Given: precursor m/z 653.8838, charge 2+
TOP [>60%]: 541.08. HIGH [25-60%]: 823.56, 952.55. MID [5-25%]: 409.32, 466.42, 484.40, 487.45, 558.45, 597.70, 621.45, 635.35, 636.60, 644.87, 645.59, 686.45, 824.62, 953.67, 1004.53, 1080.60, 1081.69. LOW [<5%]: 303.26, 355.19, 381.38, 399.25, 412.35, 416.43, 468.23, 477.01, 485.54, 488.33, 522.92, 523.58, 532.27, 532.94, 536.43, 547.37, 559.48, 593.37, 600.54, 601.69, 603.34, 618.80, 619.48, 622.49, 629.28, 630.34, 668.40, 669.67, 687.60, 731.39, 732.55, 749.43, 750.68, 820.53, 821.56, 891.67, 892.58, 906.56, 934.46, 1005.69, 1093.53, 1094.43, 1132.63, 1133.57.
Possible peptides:
1. IIKEHQAAIQR	confident, 99%
Modified residues: none; Elemental formula: C57H99N19O16; Calculated monoisotopic mass: 1305.7517 Da; Intensity explained: 81%; Bonds covered: 10 of 10; Residues the ladder does not order: none
Ion assignments: 303.26: y2, 412.35: y7^2+, 416.43: y3, 466.42: b4-H2O, 484.40: b4, 485.54: b4 M+1, 487.45: y4, 488.33: y4 M+1, 541.08: y9^2+, 558.45: y5, 559.48: y5 M+1, 597.70: y10^2+, 621.45: b5, 622.49: b5 M+1, 644.87: prec-H2O^2+, 686.45: y6, 687.60: y6 M+1, 749.43: b6, 820.53: b7, 821.56: b7 M+1, 823.56: y7, 824.62: y7 M+1, 891.67: b8, 892.58: b8 M+1, 934.46: y8-H2O, 952.55: y8, 953.67: y8 M+1, 1004.53: b9, 1005.69: b9 M+1, 1080.60: y9, 1081.69: y9 M+1, 1132.63: b10, 1133.57: b10 M+1

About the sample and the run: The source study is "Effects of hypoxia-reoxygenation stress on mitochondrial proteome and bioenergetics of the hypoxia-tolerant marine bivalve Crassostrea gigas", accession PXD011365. The sample was sourced from Magallana gigas. Sample details: material: gill mitochondria. Protease: trypsin. Fragmented by CID. Fragment tolerance: 0.5 m/z.